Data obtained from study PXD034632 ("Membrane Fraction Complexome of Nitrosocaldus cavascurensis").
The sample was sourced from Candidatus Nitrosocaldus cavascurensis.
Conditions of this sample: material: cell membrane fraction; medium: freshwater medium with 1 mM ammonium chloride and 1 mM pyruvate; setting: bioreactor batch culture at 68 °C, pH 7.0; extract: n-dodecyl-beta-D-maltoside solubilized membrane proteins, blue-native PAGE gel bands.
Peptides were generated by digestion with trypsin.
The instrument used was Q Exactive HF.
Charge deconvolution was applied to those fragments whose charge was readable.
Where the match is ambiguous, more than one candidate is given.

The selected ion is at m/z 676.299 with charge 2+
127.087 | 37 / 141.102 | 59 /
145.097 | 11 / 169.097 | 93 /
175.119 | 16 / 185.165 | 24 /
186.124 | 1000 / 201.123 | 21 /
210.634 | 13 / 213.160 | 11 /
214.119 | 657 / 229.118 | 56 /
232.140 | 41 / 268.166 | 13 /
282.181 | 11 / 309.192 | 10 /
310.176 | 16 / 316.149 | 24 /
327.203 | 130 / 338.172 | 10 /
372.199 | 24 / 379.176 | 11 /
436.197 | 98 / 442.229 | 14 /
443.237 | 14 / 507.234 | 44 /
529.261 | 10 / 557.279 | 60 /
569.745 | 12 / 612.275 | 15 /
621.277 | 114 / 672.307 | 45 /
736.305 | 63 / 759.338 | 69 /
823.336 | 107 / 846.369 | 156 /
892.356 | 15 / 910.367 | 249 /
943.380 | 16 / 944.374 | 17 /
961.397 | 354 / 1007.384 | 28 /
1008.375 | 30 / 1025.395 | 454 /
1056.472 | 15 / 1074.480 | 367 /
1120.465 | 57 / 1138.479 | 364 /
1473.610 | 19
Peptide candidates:
1. NVIDSSDNAGM[Oxidation]GR, probability 99%
Modified residues: oxidation on M11; Elemental formula: C51H86N18O23S; Calculated monoisotopic mass: 1350.5834 Da; Intensity explained: 94%; From protein: Putative Surface associated S-layer protein (NCAV_0187, A0A2K5AP30); Location: 655-667; Observed mass: 1350.583 Da; Stretches of unproven order: N1-V2
Fragment assignments:
186.124: a2
214.119: b2
1025.395: y10
1074.480: y11-CH4SO
1138.479: y11
961.397: y10-CH4SO
910.367: y9
846.369: y9-CH4SO
327.203: b3
621.277: y6
823.336: y8
436.197: y4
759.338: y8-CH4SO
736.305: y7
557.279: y6-CH4SO
1120.465: b11
229.118: int ID
672.307: y7-CH4SO
507.234: y5
232.140: y2
1008.375: y10-NH3
1007.384: y10-H2O
185.165: int VI-CO
372.199: y4-CH4SO
316.149: int IDS
201.123: int ID-CO
175.119: y1
310.176: b3-NH3
892.356: y9-H2O
443.237: y5-CH4SO
442.229: b4
569.745: y11++
379.176: y3
213.160: int VI
309.192: b3-H2O
529.261: b5